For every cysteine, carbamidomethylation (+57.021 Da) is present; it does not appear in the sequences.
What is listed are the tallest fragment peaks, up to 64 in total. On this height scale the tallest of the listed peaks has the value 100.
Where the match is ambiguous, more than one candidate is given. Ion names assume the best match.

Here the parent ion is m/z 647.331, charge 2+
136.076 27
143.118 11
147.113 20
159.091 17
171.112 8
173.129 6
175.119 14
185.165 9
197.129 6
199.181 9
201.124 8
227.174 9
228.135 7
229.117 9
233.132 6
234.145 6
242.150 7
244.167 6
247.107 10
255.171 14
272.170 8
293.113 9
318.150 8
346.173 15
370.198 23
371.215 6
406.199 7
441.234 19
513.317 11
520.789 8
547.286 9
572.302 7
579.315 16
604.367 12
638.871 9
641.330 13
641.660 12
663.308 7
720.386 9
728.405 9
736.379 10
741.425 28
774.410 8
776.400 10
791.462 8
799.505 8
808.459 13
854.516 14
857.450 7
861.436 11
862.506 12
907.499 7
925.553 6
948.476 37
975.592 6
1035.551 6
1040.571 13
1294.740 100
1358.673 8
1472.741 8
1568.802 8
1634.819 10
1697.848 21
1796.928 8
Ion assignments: 175.119 y1 | 247.107 b2 | 346.173 b3 | 547.286 y5 | 774.410 y7 | 861.436 y8 | 948.476 y9
Rank 1: (fo)-AFVSSNLSLGDR
Match confidence: 40%
Other candidates: other, 60%
Measured neutral mass: 1292.647 Da

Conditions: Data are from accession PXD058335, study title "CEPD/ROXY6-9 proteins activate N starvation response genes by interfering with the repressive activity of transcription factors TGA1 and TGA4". Species: Arabidopsis thaliana. Roots labeled with 150 µM biotin for 1 h; streptavidin bead enrichment of biotinylated proteins, SDS-PAGE in-gel trypsin digest, C18 StageTip cleanup; nanoLC-MS/MS on Q Exactive HF, DDA top10 HCD. The sample was digested using trypsin. For these measurements the instrument was Q Exactive HF. Fragments with a clear isotope pattern were recalculated as singly charged ions.